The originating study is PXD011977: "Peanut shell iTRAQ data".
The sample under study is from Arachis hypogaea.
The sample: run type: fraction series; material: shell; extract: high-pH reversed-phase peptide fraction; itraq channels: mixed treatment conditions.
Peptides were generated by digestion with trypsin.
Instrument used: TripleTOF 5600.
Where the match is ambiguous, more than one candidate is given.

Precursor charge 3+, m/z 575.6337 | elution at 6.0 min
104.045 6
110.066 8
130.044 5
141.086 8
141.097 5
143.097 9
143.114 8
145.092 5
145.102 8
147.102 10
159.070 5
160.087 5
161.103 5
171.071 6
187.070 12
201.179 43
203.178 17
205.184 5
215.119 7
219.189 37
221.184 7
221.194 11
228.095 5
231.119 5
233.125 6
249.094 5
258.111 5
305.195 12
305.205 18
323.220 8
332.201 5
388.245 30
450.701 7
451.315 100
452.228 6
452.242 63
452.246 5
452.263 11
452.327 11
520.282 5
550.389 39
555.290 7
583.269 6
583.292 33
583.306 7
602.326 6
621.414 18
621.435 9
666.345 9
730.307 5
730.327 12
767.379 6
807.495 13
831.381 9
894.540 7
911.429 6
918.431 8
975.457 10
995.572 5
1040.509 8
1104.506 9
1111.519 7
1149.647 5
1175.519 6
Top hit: [iTRAQ8plex]-M[Oxidation]MM[Oxidation]TSGEAVK[iTRAQ8plex]
Reliability: 85%
Could also be: [iTRAQ8plex]-MM[Oxidation]M[Oxidation]TSGEAVK[iTRAQ8plex] (confidence 10%)
Positional isomers that this scan does not fully resolve.
Modified residues: an iTRAQ 8-plex tag on the N-terminus, oxidation on M1, oxidation on M3 and an iTRAQ 8-plex tag on K10
Molecular formula: C57[13C]14H125N17[15N]2O23S3
Calculated monoisotopic mass: 1723.8768 Da
Intensity explained: 34%
Bonds covered: 8 of 9
Precursor neutral mass: 1723.879 Da
Order not shown by the fragments: G6-E7
Fragment assignments for the first candidate: 258.111 [int GEA], 451.315 [y1], 452.246 [b1], 550.389 [y2], 555.290 [a2], 583.292 [b2], 621.414 [y3], 730.327 [b3], 767.379 [b4-CH4SO], 807.495 [y5], 831.381 [b4], 911.429 [b6-CH4SO], 995.572 [y7], 1111.519 [b8-CH4SO], 1175.519 [b8]